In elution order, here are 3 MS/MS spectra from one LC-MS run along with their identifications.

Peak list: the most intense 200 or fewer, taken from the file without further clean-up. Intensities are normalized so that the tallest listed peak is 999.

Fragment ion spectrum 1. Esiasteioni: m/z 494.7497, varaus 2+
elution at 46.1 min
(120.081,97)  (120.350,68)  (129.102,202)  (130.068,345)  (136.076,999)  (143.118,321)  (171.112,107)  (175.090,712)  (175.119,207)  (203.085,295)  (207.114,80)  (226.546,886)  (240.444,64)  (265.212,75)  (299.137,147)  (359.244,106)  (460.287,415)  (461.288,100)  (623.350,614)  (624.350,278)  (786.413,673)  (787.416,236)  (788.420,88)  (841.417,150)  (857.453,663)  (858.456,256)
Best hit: MAYYTALR
Posterior probability: 99%
Formula: C45H69N11O12S | Matched intensity: 69% | Order not fixed by the main ion series: A6-L7
Fragment ions: 175.119 = y1, 359.244 = y3, 460.287 = y4, 623.350 = y5, 786.413 = y6, 857.453 = y7, 203.085 = b2, 175.090 = a2, 136.076 = imm. Y, 461.288 = y4 iso1, 624.350 = y5 iso1, 787.416 = y6 iso1, 788.420 = y6 iso2, 858.456 = y7 iso1

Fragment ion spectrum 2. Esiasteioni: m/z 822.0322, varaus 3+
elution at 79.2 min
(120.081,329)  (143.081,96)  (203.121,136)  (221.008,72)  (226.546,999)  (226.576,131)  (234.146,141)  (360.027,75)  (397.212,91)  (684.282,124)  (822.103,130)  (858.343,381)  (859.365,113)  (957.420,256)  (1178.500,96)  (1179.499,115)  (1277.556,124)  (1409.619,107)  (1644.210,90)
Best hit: AAFDYAMDHGVVMVVSSGN[+0.9840]DYSK
Posterior probability: 85%
Formula: C107H158N26O37S2 | Matched intensity: 49% | Order not fixed by the main ion series: F3-V11, M13-V14, G18-D20, S22-K23
Fragment ions: 234.146 = y2, 397.212 = y3, 684.282 = y6, 858.343 = y8, 957.420 = y9, 143.081 = b2, 1178.500 = b11, 1277.556 = b12, 120.081 = imm. F, 1179.499 = b11 iso1

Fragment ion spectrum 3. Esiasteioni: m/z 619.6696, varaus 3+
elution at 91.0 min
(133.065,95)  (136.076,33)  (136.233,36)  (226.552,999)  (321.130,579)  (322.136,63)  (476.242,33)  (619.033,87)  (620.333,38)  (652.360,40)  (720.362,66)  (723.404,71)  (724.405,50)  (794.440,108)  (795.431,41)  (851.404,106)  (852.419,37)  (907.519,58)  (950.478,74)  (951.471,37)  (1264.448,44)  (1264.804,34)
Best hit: PHSVLEGMVIAAYTIGAK
Posterior probability: 90%
Formula: C84H137N21O24S | Matched intensity: 22% | Order not fixed by the main ion series: P1-G7, Y13-K18
Fragment ions: 652.360 = y6, 723.404 = y7, 794.440 = y8, 907.519 = y9, 720.362 = b7, 851.404 = b8, 950.478 = b9, 136.076 = imm. Y, 724.405 = y7 iso1

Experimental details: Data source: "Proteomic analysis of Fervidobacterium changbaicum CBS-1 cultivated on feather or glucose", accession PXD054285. This sample is of Fervidobacterium changbaicum origin. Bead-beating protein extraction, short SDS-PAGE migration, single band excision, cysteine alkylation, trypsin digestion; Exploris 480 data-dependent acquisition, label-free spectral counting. Proteins were cut into peptides with trypsin. The experiment used Orbitrap Exploris 480 as its mass spectrometer.